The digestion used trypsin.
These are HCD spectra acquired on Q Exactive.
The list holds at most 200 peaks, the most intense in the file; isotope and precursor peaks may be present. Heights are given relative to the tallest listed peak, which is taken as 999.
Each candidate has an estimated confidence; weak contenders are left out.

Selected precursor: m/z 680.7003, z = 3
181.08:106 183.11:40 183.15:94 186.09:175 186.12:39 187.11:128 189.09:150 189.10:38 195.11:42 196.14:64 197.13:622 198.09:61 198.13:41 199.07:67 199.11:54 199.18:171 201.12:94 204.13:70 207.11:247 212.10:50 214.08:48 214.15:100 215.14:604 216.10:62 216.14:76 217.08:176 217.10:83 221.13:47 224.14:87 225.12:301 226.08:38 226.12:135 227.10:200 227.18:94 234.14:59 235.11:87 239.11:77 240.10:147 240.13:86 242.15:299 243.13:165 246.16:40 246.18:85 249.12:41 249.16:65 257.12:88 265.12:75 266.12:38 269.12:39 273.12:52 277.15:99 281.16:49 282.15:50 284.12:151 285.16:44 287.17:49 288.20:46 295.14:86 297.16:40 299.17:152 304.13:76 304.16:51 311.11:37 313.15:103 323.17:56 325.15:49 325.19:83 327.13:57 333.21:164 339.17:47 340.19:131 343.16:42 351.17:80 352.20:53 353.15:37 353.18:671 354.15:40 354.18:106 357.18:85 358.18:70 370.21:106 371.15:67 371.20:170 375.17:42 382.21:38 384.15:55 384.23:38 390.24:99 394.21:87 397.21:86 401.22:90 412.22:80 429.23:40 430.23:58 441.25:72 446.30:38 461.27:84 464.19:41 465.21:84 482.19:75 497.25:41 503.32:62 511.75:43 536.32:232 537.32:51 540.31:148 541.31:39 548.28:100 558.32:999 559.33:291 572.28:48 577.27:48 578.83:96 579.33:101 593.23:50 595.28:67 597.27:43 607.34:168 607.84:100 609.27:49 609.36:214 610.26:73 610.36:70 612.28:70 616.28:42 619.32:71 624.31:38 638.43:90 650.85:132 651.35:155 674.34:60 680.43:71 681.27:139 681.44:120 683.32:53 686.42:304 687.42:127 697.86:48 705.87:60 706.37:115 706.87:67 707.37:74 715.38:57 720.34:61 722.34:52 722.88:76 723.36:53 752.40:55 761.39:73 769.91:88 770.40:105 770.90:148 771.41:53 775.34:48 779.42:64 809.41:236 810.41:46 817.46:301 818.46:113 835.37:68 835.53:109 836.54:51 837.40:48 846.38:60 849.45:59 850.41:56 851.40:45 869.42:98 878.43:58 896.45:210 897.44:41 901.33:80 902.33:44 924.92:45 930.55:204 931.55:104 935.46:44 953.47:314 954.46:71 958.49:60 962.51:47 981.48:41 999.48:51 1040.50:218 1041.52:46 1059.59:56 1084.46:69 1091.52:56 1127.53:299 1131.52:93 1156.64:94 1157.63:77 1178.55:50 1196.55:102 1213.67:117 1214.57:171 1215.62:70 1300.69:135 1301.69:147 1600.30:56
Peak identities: 198.09: internal GAS-H2O, 215.14: a2, 216.10: internal GAS, 216.14: a2 isotope, 225.12: b2-H2O, 226.12: internal PGA, 243.13: b2, 246.18: y2, 273.12: internal QSG, 313.15: internal PGAS, 333.21: y3, 353.18: b3-H2O, 354.18: b3-H2O isotope, 370.21: internal QLQ, 371.20: b3, 412.22: internal PGASV, 461.27: y5, 540.31: y6-H2O, 558.32: y6, 559.33: y6 isotope, 578.83: y11 2+, 579.33: y11 2+ isotope, 607.34: y12 2+, 607.84: y12 2+ isotope, 650.85: y13 2+, 651.35: y13 2+ isotope, 686.42: y7, 687.42: y7 isotope, 705.87: y14-H2O 2+, 706.37: y14-NH3 2+, 706.87: y14-NH3 2+ isotope, 707.37: y14-NH3 2+ 2nd isotope, 723.36: b6-NH3, 769.91: y15-H2O 2+, 770.40: y15-NH3 2+, 770.90: y15-NH3 2+ isotope, 771.41: y15-NH3 2+ 2nd isotope, 809.41: b7-H2O, 810.41: b7-H2O isotope, 1156.64: y11, 1213.67: y12, 1300.69: y13, 1301.69: y13 isotope
Best match: EIQLQQSGT(+27.99)ELVKPGASVK
ID confidence: good, 85%
Modified residues: formylation on T9
Theoretical neutral mass: 2039.0899 Da
Mass error: -5.3 ppm
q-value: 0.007
Precursor neutral mass: 2039.079 Da
Order not shown by the fragments: E1-I2, L4-Q6, T9-V12, G15-A16, V18-K19